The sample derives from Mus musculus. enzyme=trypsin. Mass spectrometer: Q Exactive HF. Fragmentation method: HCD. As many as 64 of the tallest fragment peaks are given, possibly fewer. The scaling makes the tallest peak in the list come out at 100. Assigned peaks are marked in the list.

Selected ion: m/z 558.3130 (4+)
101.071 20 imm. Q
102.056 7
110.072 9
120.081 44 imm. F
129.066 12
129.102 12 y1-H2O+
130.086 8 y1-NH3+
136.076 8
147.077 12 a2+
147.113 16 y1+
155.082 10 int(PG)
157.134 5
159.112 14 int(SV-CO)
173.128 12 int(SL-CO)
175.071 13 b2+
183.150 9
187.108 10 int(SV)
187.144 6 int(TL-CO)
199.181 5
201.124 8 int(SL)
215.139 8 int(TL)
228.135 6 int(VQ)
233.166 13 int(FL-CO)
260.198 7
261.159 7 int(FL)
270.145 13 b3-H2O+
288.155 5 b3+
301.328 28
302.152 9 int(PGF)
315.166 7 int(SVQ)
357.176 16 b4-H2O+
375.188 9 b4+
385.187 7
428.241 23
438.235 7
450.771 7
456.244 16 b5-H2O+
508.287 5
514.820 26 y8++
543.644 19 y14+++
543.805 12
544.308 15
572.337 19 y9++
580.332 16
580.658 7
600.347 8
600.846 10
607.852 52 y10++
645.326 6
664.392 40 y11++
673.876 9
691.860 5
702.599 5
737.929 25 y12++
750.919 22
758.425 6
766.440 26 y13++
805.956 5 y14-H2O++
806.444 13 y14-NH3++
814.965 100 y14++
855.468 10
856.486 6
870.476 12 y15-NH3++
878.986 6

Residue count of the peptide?
Number of residues: 20.

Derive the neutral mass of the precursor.
In daltons, 2229.223, from (m/z − 1.00728) × 4.

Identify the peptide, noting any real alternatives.
SSLSVQPGFLADLNRTLQRK
Reliability: very high
Lower-ranked matches: none